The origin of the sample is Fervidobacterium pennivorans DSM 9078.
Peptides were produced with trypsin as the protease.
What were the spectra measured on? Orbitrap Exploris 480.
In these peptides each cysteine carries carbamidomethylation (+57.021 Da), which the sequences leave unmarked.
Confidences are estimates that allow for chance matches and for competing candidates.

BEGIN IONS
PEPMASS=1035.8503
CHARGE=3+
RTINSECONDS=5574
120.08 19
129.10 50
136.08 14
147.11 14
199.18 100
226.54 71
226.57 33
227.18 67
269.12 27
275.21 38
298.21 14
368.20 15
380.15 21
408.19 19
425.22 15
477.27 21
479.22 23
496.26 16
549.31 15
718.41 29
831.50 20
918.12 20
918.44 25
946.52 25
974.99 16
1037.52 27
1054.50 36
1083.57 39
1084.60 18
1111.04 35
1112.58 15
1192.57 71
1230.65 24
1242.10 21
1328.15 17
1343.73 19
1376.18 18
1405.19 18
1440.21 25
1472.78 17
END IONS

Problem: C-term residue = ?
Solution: The residue is lysine (K).

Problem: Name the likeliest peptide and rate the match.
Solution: LIAGPGNVYICSECVELFHDILQSDKK 0.99

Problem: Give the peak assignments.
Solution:
| m/z | ion |
|---|---|
| 199.18 | a2 |
| 1192.57 | y19^2 |
| 227.18 | b2 |
| 129.10 | y1-H2O |
| 1083.57 | y9 |
| 275.21 | y2 |
| 1054.50 | y17^2 |
| 1111.04 | y18^2 |
| 718.41 | y6 |
| 269.12 | internal PGN |
| 946.52 | y8 |
| 1230.65 | y10 |
| 477.27 | y4 |
| 1242.10 | y20^2 |
| 831.50 | y7 |
| 120.08 | Imm-F |
| 1343.73 | y11 |
| 1376.18 | y23^2 |
| 1472.78 | y12 |
| 368.20 | internal PGNV |
| 147.11 | y1 |
| 298.21 | b3 |
| 136.08 | Imm-Y |

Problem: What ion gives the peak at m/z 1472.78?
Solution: m/z 1472.78: y12, the last 12 residues (ELFHDILQSDKK), charge 1+.

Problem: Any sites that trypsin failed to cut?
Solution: 1 missed: after K26.